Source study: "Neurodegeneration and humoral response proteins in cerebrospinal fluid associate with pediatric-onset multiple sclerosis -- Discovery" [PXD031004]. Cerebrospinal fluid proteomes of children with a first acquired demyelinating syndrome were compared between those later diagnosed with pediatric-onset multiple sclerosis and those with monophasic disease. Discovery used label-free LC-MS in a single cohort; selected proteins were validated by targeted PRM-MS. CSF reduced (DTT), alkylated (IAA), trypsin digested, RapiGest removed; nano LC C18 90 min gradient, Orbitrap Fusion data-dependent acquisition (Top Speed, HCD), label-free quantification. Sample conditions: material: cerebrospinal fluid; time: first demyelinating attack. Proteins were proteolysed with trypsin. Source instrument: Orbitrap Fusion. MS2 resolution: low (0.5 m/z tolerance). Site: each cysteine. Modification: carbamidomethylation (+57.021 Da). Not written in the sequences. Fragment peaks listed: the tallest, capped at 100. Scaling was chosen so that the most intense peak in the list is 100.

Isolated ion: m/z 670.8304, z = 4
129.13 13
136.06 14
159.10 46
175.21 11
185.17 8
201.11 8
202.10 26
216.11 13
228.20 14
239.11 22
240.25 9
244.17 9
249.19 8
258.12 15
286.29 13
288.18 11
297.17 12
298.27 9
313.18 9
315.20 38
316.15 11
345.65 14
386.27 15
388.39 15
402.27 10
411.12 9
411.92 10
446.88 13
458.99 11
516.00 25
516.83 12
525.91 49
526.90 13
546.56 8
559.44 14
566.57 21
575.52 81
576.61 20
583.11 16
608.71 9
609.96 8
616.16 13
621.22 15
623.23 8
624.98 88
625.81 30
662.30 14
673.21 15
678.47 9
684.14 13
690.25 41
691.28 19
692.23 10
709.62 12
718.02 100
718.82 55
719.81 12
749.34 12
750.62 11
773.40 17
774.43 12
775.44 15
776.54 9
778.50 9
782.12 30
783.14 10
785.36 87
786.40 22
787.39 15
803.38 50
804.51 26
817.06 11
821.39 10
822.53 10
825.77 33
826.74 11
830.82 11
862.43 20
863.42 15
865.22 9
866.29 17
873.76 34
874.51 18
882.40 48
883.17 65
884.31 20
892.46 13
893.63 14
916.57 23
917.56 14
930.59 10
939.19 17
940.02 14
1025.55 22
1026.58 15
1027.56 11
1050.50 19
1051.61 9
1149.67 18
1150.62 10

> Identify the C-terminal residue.
Arginine, i.e. R.

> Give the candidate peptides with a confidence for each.
ISNRPAFM[Oxidation]PSEGKM[Oxidation]VSDIAGAWQR 90%

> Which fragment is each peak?
175.21,y1 +R
916.57,y8
718.02,y13^2+
782.12,y14^2+ +E
825.77,y15^2+ +S
201.11,b2 +IS
315.20,b3 +N
559.44,b10^2+
883.17,b16^2+
297.17,b3-H2O
159.10,immonium W
917.56,y8 iso1

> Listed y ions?
y1, y8, y13, y14 and y15.